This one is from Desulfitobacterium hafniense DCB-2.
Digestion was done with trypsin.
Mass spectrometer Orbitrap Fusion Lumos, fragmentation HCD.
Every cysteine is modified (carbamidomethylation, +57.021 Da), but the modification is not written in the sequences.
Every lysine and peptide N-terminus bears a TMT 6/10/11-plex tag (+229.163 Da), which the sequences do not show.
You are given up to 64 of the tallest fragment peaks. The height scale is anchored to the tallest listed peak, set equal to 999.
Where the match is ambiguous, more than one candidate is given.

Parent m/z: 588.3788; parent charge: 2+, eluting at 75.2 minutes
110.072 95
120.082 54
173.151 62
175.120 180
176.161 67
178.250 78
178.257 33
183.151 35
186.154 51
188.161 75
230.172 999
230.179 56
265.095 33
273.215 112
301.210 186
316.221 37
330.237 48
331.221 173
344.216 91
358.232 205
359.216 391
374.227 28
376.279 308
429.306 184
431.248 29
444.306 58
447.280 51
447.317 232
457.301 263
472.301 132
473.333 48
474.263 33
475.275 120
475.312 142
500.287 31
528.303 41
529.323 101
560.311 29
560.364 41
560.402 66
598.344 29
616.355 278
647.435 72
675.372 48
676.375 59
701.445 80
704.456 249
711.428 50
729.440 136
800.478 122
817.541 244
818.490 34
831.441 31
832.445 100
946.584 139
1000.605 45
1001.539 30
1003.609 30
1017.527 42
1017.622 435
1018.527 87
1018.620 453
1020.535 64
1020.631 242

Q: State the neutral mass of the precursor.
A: 1174.743 Da, where the mass equals 2 times (m/z − 1.00728).

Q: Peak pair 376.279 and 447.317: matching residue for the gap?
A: The two peaks differ by 71.038; this matches alanine (A), residue mass 71.037.

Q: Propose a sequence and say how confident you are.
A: {"ELGSIAK": "99%"}

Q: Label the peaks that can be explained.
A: whole tag at 230.17, b(1) at 359.22, y(1) at 376.28, b(4) at 616.36, y(5) at 704.46, y(6) at 817.54, y(2) at 447.32, y(2)-H2O at 429.31, a(1) at 331.22, b(5) at 729.44, b(2) at 472.30, b(6) at 800.48, b(3) at 529.32, y(5)-NH3++ at 344.22, a(5) at 701.45, y(4) at 647.44, y(3) at 560.40, a(2) at 444.31, b(5)-H2O at 711.43, b(4)-H2O at 598.34

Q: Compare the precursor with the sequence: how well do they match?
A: A theoretical m/z of 588.3736 puts the error at +8.8 ppm.